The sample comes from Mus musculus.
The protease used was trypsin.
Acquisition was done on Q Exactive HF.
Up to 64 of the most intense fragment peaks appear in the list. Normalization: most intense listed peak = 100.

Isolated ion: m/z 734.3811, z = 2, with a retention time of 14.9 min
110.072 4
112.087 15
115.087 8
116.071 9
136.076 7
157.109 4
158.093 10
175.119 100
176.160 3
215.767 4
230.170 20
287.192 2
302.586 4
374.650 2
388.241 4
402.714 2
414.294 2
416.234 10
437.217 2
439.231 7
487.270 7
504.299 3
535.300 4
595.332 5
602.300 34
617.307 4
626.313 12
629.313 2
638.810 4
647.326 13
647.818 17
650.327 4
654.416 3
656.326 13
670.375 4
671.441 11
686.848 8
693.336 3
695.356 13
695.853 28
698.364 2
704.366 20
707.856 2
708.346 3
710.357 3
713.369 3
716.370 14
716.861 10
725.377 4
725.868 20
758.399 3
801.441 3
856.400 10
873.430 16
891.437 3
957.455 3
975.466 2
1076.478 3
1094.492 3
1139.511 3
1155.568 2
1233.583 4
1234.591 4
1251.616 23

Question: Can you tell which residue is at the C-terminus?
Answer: Arginine, R.

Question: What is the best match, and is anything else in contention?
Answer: [TMT6plex]-GEADRDTYRR
Confidence: 99%

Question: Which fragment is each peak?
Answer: 175.119 = y1; 602.300 = b4; 725.868 = parent-NH3^2; 230.170 = tag ion; 873.430 = b6; 112.087 = immonium R-NH3; 647.326 = b9^2; 416.234 = b2; 158.093 = y1-NH3; 856.400 = b6-NH3; 136.076 = immonium Y; 487.270 = b3; 595.332 = y4; 638.810 = b9-NH3^2; 725.377 = parent-H2O^2; 388.241 = a2; 157.109 = y1-H2O; 758.399 = b5; 957.455 = b7-NH3; 693.336 = y5-NH3; 710.357 = y5; 287.192 = b1; 437.217 = b6^2

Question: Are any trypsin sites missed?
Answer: 2 altogether: after R5 and R9.